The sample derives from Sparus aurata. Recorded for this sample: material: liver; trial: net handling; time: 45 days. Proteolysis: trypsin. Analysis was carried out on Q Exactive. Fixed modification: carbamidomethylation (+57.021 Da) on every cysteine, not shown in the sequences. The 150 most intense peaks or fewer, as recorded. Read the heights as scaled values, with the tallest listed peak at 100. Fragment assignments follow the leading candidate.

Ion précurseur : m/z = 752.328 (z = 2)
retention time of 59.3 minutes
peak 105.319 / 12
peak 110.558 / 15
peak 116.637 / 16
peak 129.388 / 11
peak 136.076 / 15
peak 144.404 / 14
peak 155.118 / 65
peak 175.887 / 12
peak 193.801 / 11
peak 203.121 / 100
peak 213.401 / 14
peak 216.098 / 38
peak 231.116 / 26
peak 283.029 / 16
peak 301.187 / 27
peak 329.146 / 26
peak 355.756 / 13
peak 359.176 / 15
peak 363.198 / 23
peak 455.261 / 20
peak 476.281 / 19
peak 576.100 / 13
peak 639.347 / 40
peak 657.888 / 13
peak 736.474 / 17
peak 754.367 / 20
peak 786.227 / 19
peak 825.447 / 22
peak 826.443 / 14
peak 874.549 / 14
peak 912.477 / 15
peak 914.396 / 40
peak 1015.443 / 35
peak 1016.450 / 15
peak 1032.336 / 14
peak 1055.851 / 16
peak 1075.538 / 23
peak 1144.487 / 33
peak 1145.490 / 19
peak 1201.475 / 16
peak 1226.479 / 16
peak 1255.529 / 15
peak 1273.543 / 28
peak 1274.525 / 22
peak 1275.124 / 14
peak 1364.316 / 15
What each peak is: 203.121 -> a_2; 639.347 -> y_5; 914.396 -> y_7; 1015.443 -> y_8; 1144.487 -> y_9; 1273.543 -> y_10; 231.116 -> b_2; 363.198 -> y_3; 754.367 -> y_6; 1145.490 -> y_9 isotope; 476.281 -> y_4; 136.076 -> Imm-Y; 1016.450 -> y_8 isotope; 1255.529 -> y_10-H2O
Peptide candidates:
#1 VMEETCDYLSTR | 0.99
Chemical formula: C61H98N16O24S2 | Share of listed intensity explained: 42% | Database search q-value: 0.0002 | Protein: Arginase (ARG1, A0A671WQ21) | Residues: 232-243 | Organism: Sparus aurata | Order not shown by the fragments: V1-M2, S10-R12